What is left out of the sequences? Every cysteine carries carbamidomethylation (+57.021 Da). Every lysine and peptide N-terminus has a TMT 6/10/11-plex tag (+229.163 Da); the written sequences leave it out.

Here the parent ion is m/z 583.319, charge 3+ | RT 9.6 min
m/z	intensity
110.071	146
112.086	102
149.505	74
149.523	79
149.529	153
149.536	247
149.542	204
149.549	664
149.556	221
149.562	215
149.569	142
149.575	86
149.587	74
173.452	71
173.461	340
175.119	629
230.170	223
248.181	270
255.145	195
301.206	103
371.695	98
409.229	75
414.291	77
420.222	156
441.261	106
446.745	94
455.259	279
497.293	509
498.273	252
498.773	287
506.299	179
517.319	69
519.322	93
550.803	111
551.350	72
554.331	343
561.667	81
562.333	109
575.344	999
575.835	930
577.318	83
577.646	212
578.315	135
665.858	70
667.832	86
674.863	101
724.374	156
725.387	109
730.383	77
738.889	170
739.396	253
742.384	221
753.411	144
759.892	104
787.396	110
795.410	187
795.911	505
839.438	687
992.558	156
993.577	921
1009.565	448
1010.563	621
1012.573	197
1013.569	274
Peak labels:
175.119	y1
742.384	y7
371.695	y7^2
839.438	y8
420.222	y8^2
498.273	y9^2
667.832	y12^2
724.374	y13^2
301.206	b1
414.291	b2
551.350	b3
753.411	b5
455.259	b6^2
674.863	b11^2
738.889	b12^2
255.145	y2-NH3
446.745	b6-NH3^2
665.858	b11-H2O^2
730.383	b12-NH3^2
577.318	p-H2O^3
577.646	p-NH3^3
110.071	immonium H
112.086	immonium R-NH3
230.170	cleaved tag
498.773	y9^2 M+1
739.396	b12^2 M+1
Potential peptides: {"ALHSDRPPSASQPR": "confident, 99%"}
Elemental formula: C71[13C]4H123N24[15N]O23
Protein match: von Willebrand factor A domain-containing protein 5A (VWA5A, O00534)
Species: Homo sapiens
Observed mass: 1746.935 Da

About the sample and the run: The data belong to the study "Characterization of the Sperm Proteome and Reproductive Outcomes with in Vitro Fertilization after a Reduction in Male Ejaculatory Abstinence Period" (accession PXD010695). Origin (species): Homo sapiens. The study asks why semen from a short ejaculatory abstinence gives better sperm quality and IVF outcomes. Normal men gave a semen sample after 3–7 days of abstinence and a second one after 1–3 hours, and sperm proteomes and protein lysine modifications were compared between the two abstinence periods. Digest: trypsin. Setup: Orbitrap Fusion, HCD.